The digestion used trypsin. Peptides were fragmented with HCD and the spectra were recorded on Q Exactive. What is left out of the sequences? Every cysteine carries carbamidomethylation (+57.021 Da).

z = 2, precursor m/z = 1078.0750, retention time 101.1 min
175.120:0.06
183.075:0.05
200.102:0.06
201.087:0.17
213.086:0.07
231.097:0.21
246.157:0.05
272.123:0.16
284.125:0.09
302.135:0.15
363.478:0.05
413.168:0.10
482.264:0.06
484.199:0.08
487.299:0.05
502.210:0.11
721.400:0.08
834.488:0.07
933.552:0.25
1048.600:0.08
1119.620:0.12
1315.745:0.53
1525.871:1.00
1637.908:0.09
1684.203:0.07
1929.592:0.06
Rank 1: TEAEAQPLPVADVLSFLQAR
Certainty: 99%
Modified residues: none | Elemental formula: C96H155N25O31 | Mass error: +1.6 ppm | Bonds covered: 12 of 19 | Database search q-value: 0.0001 | Measured neutral mass: 2154.135 Da
Peak labels:
| m/z | ion |
|---|---|
| 175.120 | y1 |
| 183.075 | internal EA-18 |
| 200.102 | internal AQ |
| 201.087 | internal EA |
| 213.086 | b2-18 |
| 231.097 | b2 |
| 246.157 | y2 |
| 272.123 | internal AEA |
| 284.125 | b3-18 |
| 302.135 | b3 |
| 413.168 | b4-18 |
| 482.264 | internal PVADV |
| 484.199 | b5-18 |
| 487.299 | y4 |
| 502.210 | b5 |
| 721.400 | y6 |
| 834.488 | y7 |
| 933.552 | y8 |
| 1119.620 | y10 |
| 1315.745 | y12 |
| 1525.871 | y14 |